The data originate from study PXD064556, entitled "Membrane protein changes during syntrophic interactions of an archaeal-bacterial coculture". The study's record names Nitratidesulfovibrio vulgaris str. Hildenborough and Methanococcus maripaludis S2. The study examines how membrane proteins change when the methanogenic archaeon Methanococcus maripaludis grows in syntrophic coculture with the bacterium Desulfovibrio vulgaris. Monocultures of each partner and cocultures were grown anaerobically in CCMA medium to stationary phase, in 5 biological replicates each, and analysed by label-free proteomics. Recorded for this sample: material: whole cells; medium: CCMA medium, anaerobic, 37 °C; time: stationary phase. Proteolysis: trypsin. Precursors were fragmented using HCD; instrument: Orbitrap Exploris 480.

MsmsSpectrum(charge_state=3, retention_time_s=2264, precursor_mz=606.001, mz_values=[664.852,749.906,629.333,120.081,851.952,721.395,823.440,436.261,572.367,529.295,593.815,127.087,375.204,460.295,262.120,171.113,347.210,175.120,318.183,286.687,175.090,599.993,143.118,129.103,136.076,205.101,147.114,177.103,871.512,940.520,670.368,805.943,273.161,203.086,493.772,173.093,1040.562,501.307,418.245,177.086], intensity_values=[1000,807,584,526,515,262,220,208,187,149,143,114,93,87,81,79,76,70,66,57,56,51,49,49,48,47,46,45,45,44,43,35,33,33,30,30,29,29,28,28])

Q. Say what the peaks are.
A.
ion	m/z
imm F	120.08
a2	143.12
b2	171.11
y1	175.12
int. GFG	262.12
y5(2+)	286.69
b3	318.18
a4	347.21
b4	375.20
y8(2+)	436.26
y9(2+)	493.77
y10(2+)	529.30
y5	572.37
y11(2+)	593.82
p-H2O(3+)	599.99
y12(2+)	629.33
y13(2+)	664.85
y6-NH3	670.37
y14(2+)	721.40
y15(2+)	749.91
y16(2+)	823.44
y17(2+)	851.95
y8	871.51
y10-NH3	1040.56

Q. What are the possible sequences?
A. {"LGFGLAAEADAIDAAVRR": "firm"}